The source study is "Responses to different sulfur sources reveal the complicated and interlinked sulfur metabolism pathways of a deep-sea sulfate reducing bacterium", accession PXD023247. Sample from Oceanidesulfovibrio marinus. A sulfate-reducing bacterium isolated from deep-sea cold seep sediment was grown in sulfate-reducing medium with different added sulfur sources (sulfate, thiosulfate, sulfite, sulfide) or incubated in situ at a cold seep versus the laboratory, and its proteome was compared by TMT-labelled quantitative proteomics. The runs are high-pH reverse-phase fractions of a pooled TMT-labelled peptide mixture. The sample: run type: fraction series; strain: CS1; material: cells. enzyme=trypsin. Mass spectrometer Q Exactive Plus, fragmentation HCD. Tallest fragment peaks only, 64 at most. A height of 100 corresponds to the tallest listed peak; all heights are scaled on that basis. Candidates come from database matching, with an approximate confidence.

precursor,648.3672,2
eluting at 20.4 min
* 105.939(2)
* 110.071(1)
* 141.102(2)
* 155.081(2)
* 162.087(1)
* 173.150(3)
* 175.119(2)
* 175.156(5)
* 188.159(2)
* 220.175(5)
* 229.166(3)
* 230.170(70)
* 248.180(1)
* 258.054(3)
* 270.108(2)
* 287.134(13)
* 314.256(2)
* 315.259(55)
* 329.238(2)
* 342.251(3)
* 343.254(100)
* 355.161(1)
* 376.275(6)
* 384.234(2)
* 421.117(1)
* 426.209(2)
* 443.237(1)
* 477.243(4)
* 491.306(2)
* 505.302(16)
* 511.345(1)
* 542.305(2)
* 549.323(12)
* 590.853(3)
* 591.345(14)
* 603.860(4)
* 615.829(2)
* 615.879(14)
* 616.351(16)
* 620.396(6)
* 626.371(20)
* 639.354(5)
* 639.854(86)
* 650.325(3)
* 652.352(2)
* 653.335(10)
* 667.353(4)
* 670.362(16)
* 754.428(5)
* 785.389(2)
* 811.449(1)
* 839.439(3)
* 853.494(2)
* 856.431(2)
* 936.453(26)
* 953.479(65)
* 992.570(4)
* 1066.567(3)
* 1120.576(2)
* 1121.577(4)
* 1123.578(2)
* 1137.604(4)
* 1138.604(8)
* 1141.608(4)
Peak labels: 155.08 (int PG); 230.17 (cleaved tag); 270.11 (y3-NH3); 287.13 (y3); 315.26 (a1); 343.25 (b1); 384.23 (int QVR); 426.21 (y4-NH3); 443.24 (y4); 477.24 (y9++); 505.30 (b7++); 511.35 (b3); 542.31 (y5); 626.37 (b4); 639.85 (precursor-NH3++); 653.34 (y6-NH3); 667.35 (int PADQVR); 670.36 (y6); 754.43 (b5); 785.39 (y7); 853.49 (b6); 856.43 (y8); 936.45 (y9-NH3); 953.48 (y9); 992.57 (b7-NH3)
Proposed sequence: (+229.16)-IPADQVRPGN
Reliability: 99%
Mods: a TMT 6/10/11-plex tag on the N-terminus
Formula: C53[13C]4H95N16[15N]O17
Theoretical neutral mass: 1294.7196 Da
Precursor mass error: +0.2 ppm
Bond coverage: 7 of 9
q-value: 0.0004
Neutral mass: 1294.720 Da